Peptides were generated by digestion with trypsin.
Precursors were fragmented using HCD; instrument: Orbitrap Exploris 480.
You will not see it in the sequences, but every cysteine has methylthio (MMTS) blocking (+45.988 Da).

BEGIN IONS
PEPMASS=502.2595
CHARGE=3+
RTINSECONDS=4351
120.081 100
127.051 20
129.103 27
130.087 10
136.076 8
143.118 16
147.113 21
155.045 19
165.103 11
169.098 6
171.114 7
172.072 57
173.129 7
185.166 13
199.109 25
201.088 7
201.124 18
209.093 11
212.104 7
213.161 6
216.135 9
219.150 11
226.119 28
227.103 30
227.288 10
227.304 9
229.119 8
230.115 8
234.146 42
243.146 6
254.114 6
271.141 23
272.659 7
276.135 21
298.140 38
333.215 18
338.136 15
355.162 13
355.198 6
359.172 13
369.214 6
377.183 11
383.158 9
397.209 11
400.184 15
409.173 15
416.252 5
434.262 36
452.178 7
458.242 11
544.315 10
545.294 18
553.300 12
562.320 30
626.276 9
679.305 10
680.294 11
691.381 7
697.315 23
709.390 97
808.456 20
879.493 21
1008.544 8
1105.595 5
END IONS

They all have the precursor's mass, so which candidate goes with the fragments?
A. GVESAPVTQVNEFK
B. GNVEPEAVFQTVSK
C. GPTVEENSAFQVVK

It is B, GNVEPEAVFQTVSK. Matched b and y ions per candidate: 1 for A, 17 for B and 3 for C.

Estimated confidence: 0.99
Assigned peaks: 120.081: imm. F | 129.103: y1-H2O | 130.087: y1-NH3 | 143.118: internal AV-CO | 147.113: y1 | 155.045: b2-NH3 | 171.114: internal AV | 172.072: b2 | 173.129: internal TV-CO | 199.109: internal EP-CO | 201.088: internal EA | 201.124: internal TV | 209.093: internal EP-H2O | 212.104: internal QT-H2O | 216.135: y2-H2O | 227.103: internal EP | 229.119: internal VE | 230.115: internal QT | 234.146: y2 | 243.146: a3 | 254.114: b3-NH3 | 271.141: b3 | 272.659: y5-H2O++ | 276.135: internal FQ | 298.140: internal PEA | 333.215: y3 | 355.198: y6++ | 359.172: internal FQT-H2O | 377.183: internal FQT | 383.158: b4-NH3 | 397.209: internal PEAV | 400.184: b4 | 416.252: y4-H2O | 434.262: y4 | 544.315: y5-H2O | 545.294: y5-NH3 | 553.300: y10++ | 562.320: y5 | 626.276: b6 | 679.305: b7-H2O | 680.294: b7-NH3 | 691.381: y6-H2O | 697.315: b7 | 709.390: y6 | 808.456: y7 | 879.493: y8 | 1008.544: y9 | 1105.595: y10